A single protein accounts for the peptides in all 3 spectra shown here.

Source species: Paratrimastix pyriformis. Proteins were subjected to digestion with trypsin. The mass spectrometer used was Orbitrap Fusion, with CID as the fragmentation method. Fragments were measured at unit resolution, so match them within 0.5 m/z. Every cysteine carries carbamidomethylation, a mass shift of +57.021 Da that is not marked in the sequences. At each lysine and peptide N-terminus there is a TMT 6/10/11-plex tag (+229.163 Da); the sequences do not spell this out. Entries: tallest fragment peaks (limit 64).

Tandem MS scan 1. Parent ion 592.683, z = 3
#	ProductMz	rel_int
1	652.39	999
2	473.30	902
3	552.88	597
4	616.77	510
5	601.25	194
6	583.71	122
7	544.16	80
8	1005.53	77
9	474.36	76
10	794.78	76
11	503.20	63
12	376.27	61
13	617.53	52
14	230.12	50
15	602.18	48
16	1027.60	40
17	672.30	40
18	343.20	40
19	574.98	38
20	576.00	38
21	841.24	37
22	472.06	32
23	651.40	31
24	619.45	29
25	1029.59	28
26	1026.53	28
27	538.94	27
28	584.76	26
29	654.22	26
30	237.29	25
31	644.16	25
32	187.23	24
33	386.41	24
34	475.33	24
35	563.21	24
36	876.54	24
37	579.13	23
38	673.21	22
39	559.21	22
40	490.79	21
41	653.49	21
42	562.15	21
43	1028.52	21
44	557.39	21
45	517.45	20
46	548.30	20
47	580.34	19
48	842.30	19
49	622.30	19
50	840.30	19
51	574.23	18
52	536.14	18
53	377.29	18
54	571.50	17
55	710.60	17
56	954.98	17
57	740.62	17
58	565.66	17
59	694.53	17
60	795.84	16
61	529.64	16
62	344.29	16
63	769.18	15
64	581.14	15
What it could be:
1. IFTDGLEVAGAPK [99%]
Interpreted peaks:
ion	m/z
b1	343.20
y1	376.27
y1 isotope	377.29
y6++	386.41
y2	473.30
y2 isotope	474.36
b7++	503.20
y3	544.16
b8++	552.88
y4	601.25
y4 isotope	602.18
b10++	616.77
b11++	652.39
y5	672.30
y5 isotope	673.21
b6	876.54
b7	1005.53

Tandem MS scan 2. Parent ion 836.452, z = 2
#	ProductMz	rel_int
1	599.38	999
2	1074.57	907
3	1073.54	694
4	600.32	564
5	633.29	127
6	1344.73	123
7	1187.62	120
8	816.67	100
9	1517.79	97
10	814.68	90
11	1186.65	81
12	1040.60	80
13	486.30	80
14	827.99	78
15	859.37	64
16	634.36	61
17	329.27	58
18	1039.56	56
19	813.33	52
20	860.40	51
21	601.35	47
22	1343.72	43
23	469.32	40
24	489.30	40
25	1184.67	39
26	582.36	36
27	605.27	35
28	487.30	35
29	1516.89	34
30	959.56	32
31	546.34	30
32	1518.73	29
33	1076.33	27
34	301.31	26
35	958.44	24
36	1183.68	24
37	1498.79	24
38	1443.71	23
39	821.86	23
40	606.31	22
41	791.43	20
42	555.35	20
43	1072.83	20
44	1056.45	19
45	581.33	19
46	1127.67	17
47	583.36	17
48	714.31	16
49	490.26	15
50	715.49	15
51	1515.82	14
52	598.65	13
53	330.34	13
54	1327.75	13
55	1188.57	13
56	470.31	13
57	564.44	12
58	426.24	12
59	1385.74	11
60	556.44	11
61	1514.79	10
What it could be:
1. VCGSPEVDIPTLR [99%]
Interpreted peaks:
ion	m/z
a1	301.31
b1	329.27
y4-NH3	469.32
y4-NH3 isotope	470.31
y4	486.30
y4 isotope	487.30
b2	489.30
b2 isotope	490.26
b3	546.34
y5-NH3	582.36
y5-NH3 isotope	583.36
y5	599.38
a4	605.27
b4	633.29
b4 isotope	634.36
y7	813.33
b6	859.37
b7	958.44
y9	1039.56
b8	1073.54
y11	1183.68
b9	1186.65
y12	1343.72

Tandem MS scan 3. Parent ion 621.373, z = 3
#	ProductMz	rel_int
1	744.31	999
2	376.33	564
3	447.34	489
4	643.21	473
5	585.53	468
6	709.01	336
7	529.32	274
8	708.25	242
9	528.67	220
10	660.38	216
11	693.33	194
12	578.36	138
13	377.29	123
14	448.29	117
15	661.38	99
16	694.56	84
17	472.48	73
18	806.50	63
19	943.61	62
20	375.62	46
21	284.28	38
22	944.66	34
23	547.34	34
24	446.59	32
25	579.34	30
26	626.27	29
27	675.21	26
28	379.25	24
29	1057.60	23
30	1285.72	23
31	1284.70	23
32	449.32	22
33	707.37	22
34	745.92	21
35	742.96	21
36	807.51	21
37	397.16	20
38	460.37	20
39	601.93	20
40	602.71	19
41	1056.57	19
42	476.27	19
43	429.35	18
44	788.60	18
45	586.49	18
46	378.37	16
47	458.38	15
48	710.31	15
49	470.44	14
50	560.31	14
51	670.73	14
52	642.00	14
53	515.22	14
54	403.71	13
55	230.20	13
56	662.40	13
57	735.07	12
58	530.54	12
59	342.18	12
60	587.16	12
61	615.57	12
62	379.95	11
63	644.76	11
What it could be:
1. FVALPWLLDMAK [99%]
Interpreted peaks:
ion	m/z
y1	376.33
b5++	379.25
y2	447.34
b6++	472.48
b7++	528.67
b3	547.34
y3	578.36
y3 isotope	579.34
b8++	585.53
b9++	643.21
b4	660.38
b4 isotope	661.38
y4	693.33
b10++	708.25
b11++	744.31
y5	806.50
y5 isotope	807.51
b6	943.61
b6 isotope	944.66
b9	1284.70
b9 isotope	1285.72

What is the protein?
E3 ubiquitin-protein ligase HERC2 (PAPYR_6903, A0ABQ8UH86).